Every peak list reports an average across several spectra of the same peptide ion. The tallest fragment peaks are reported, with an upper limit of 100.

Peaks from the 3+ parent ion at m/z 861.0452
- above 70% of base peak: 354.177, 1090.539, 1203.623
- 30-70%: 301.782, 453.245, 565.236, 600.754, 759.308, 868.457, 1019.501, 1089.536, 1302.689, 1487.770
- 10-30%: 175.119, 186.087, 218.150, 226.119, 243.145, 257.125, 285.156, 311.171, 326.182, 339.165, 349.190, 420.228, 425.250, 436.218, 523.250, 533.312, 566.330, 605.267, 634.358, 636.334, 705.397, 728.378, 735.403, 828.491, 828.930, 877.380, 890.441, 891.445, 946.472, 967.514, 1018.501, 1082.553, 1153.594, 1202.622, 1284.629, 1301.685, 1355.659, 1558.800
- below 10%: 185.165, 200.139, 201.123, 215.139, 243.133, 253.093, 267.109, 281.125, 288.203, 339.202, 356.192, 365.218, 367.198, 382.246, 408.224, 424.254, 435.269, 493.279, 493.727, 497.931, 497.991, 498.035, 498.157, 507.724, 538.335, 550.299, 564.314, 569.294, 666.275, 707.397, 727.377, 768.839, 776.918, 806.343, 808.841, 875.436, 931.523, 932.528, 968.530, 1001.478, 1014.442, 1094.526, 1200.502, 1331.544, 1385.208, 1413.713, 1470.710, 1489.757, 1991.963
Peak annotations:
* 218.150 = y2 +AK
* 349.190 = y3 +M
* 420.228 = y4 +A
* 533.312 = y5 +I
* 634.358 = y6 +T
* 705.397 = y7 +A
* 868.457 = y8 +Y
* 1082.553 = y10 +DV
* 1153.594 = y11 +A
* 1284.629 = y12 +M
* 1355.659 = y13 +A
* 186.087 = b2 +AN
* 356.192 = b4 +GI
* 200.139 = y2-H2O
* 201.123 = y2-NH3
* 339.165 = b4-NH3
* 605.267 = b6-NH3
* 806.343 = b8-NH3
* 877.380 = b9-NH3
* 285.156 = internal NGI
Match: ANGIEHSNAH[+79.9663]DAMADVYATIAMAK
Est. probability: 0.99
Other contenders: -
Molecular formula: C105H166N31O39PS2
Bond coverage: 13 of 23
From protein: Exodeoxyribonuclease I (sbcB, P04995)

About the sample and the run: Material from Escherichia coli was analysed. The technique used to fragment the peptides was HCD.